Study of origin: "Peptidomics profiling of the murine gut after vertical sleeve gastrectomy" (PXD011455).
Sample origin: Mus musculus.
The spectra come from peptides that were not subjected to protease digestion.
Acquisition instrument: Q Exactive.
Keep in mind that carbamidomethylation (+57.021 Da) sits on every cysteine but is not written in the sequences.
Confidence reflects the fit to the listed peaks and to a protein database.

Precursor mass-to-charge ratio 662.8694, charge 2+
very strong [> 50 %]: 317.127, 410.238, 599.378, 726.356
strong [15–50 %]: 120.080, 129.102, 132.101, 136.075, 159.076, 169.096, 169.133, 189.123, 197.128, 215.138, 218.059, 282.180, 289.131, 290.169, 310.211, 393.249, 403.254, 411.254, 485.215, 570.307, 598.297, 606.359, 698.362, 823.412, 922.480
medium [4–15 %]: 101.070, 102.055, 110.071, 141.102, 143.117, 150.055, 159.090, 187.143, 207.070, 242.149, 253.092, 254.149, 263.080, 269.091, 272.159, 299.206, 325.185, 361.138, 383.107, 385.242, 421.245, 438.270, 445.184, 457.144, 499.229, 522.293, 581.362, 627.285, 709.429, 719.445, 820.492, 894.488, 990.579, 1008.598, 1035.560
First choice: CGVPAIQPVLTGL [very high, 99%]
PTMs: only the fixed ones
Chemical formula: C59H101N15O17S
Calculated monoisotopic mass: 1323.7221 Da
Error: +1.7 ppm
Backbone bonds with an ion: 10 of 12
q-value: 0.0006
From protein: Chymotrypsinogen B (Ctrb1, Q9CR35)
Observed mass: 1323.724 Da
Stretches of unproven order: C1-G2, P4-A5
Assigned peaks: 132.10 y1 | 189.12 y2 | 290.17 y3 | 403.25 y4 | 599.38 y6 | 1008.60 y10 | 218.06 b2 | 317.13 b3 | 485.22 b5 | 598.30 b6 | 726.36 b7 | 823.41 b8 | 922.48 b9 | 1035.56 b10 | 272.16 y3-H2O | 385.24 y4-H2O | 581.36 y6-H2O | 709.43 y7-H2O | 289.13 a3 | 570.31 a6 | 698.36 a7 | 894.49 a9 | 141.10 internal PA-CO | 159.08 internal TG | 169.10 internal PA | 169.13 internal VP-CO | 187.14 internal LT-CO | 197.13 internal VP | 215.14 internal LT | 242.15 internal IQ | 254.15 internal GVP | 282.18 internal PAI | 310.21 internal PVL | 325.19 internal QPV | 410.24 internal PAIQ | 438.27 internal IQPV | 606.36 internal PAIQPV | 101.07 immonium Q